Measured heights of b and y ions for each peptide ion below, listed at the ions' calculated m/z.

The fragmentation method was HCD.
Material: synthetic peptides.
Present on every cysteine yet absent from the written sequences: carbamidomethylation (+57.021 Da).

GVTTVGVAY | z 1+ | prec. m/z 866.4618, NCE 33
[
157.097  656 <b2>
182.081  188 <y1>
253.118  562 <y2>
258.145  1000 <b3>
359.193  938 <b4>
458.261  375 <b5>
508.277  156 <y5>
515.282  594 <b6>
614.351  219 <b7>
685.388  62 <b8>
]

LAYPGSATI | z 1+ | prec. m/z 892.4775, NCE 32
[
185.128  40 <b2>
233.150  40 <y2>
348.192  40 <b3>
502.266  10 <b5>
545.293  1000 <y6>
589.298  20 <b6>
660.335  30 <b7>
708.356  200 <y7>
]

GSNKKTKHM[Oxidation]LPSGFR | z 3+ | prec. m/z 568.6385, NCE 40
[
145.061  40 <b2>
175.119  110 <y1>
282.150  70 <y5^2>
322.187  10 <y2>
379.209  40 <y3>
387.199  10 <b4>
441.251  30 <b8^2>
466.241  110 <y4>
480.740  60 <y8^2>
514.769  20 <b9^2>
515.294  50 <b5>
544.787  10 <y9^2>
563.294  1000 <y5>
571.311  20 <b10^2>
595.311  20 <y10^2>
616.341  40 <b6>
659.358  70 <y11^2>
676.378  260 <y6>
723.406  20 <y12^2>
744.436  20 <b7>
823.413  70 <y7>
960.472  20 <y8>
]

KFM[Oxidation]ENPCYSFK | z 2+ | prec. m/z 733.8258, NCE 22
[
147.113  714 <y1>
276.171  397 <b2>
294.181  714 <y2>
381.213  857 <y3>
423.206  127 <b3>
552.249  381 <b4>
587.239  127 <b9^2>
660.773  143 <b10^2>
666.292  381 <b5>
669.778  1000 <y10^2>
801.360  905 <y6>
915.403  492 <y7>
923.375  270 <b7>
1044.446  317 <y8>
1086.438  349 <b8>
1173.470  492 <b9>
1191.481  413 <y9>
1320.539  588 <b10>
1338.549  746 <y10>
]

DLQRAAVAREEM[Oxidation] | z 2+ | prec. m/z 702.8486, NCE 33
[
166.053  136 <y1>
229.118  91 <b2>
491.283  182 <b9^2>
513.278  136 <b4>
555.804  136 <b10^2>
588.793  45 <y10^2>
620.326  636 <b11^2>
645.335  1000 <y11^2>
651.277  91 <y5>
655.352  91 <b6>
750.345  45 <y6>
754.421  182 <b7>
821.382  91 <y7>
825.458  91 <b8>
892.419  136 <y8>
]

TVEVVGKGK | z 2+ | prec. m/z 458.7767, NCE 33
[
147.113  80 <y1>
201.123  660 <b2>
204.134  140 <y2>
244.663  20 <y5^2>
330.166  210 <b3>
332.229  100 <y3>
358.719  20 <y7^2>
389.251  410 <y4>
408.253  30 <y8^2>
429.234  50 <b4>
488.319  460 <y5>
587.388  340 <y6>
716.430  1000 <y7>
815.499  40 <y8>
]

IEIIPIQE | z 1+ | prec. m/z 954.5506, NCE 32
[
243.134  660 <b2>
276.119  530 <y2>
356.218  560 <b3>
389.203  60 <y3>
469.302  50 <b4>
486.256  1000 <y4>
566.355  60 <b5>
599.340  80 <y5>
]

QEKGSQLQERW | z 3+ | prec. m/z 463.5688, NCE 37
[
205.097  80 <y1>
258.108  70 <b2>
265.632  20 <b5^2>
361.198  240 <y2>
386.203  30 <b3>
443.225  20 <b4>
490.241  530 <y3>
530.257  200 <b5>
566.299  20 <y9^2>
618.299  1000 <y4>
658.315  60 <b6>
731.383  310 <y5>
771.400  10 <b7>
859.442  10 <y6>
946.474  20 <y7>
1003.496  50 <y8>
]